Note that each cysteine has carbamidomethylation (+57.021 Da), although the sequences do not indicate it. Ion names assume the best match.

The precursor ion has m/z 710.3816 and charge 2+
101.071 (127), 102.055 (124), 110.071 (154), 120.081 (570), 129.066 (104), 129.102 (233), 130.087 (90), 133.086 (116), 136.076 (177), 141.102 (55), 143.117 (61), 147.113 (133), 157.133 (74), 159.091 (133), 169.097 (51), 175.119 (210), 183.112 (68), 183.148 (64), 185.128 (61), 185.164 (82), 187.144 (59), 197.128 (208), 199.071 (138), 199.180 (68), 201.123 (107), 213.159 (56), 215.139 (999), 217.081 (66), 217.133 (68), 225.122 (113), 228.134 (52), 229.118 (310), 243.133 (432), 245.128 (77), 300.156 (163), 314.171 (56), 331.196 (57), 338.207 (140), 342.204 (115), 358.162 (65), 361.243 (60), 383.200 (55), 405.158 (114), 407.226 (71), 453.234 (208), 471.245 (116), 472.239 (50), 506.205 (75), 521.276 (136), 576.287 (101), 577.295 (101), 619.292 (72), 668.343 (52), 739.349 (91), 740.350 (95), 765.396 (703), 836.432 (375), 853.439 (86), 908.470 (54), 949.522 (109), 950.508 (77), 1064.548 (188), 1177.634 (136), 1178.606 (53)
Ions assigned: y1 +K at 147.11, y3 +TL at 361.24, y4 +C at 521.28, y5 +F at 668.34, y6 +P at 765.40, y6++ at 383.20, y7 +A at 836.43, y8 +L at 949.52, y9 +D at 1064.55, y10 +L at 1177.63, b2 +EI at 243.13, b4 +LD at 471.25, y1-H2O at 129.10, y1-NH3 at 130.09, b2-H2O at 225.12, b3-H2O at 338.21, b4-H2O at 453.23, a1 at 102.06, a2 at 215.14, AP-CO internal at 141.10, LA-CO internal at 157.13, AP internal at 169.10, LA internal at 185.13, LD-CO internal at 201.12, PF-CO internal at 217.13, LD internal at 229.12, PF internal at 245.13, DLA internal at 300.16, ILD internal at 342.20, PFC internal at 405.16, PFCT internal at 506.21, PFCTL internal at 619.29, imm F at 120.08
Best match: EILDLAPFCTLK
How sure: very high, 99%
PTMs: only the fixed ones | Theoretical neutral mass: 1418.7479 Da | Bonds covered: 9 of 11 | Source protein: Ubiquitin carboxyl-terminal hydrolase 16 (USP16, Q9Y5T5) | Neutral mass: 1418.749 Da | Order taken from the database: E1-I2, T10-L11

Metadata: This sample is of Homo sapiens origin. MS2 fragmentation method: HCD.